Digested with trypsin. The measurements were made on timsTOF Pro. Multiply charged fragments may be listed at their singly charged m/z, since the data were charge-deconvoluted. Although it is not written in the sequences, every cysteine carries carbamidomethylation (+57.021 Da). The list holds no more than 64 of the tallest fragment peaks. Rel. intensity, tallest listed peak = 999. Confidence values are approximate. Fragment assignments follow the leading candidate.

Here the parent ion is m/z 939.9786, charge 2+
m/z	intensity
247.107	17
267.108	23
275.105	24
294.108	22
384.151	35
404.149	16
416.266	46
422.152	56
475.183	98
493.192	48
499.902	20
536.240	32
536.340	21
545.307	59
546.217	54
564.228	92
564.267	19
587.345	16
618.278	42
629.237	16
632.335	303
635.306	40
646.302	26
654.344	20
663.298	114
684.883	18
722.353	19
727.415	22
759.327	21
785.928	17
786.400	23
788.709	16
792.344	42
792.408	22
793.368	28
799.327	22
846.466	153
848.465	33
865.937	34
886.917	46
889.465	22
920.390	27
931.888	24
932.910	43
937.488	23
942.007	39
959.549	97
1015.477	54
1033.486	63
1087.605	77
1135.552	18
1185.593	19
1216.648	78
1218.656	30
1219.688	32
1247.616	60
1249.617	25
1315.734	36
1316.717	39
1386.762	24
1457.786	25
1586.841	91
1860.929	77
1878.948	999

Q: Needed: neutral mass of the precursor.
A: 1877.943 Da, where the mass equals 2 times (m/z − 1.00728).

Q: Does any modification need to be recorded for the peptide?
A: Yes, report hydroxyisobutyrylation on K10.

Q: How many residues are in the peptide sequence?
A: A total of 15 residues.

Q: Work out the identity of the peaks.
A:
y3 +QIR: 416.266
y4 +E: 545.307
y5 +S: 632.335
y6 +K(+86.04): 846.466
y7 +L: 959.549
y8 +Q: 1087.605
y9 +E: 1216.648
y10 +V: 1315.734
y11 +A: 1386.762
y12 +A: 1457.786
y13 +E: 1586.841
b3 +EYE: 422.152
b4 +A: 493.192
b5 +A: 564.228
b6 +V: 663.298
b7 +E: 792.344
b8 +Q: 920.390
b9 +L: 1033.486
b10 +K(+86.04): 1247.616
y11-18^2: 684.883
b2-18: 275.105
b3-18: 404.149
b4-18: 475.183
b5-18: 546.217
b9-18: 1015.477
a6: 635.306
p: 1878.948

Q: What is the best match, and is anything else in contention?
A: EYEAAVEQLK(+86.04)SEQIR
Probability: 90%

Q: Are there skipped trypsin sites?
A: Zero missed sites.

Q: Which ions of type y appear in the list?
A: y3, y4, y5, y6, y7, y8, y9, y10, y11, y12 and y13.

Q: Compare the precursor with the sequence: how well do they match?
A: The mass error is +3.0 ppm, as the calculated m/z is 939.9758.

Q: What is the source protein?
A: ATPase family AAA domain-containing protein 3A (Atad3a, Q925I1), residues 94 to 108.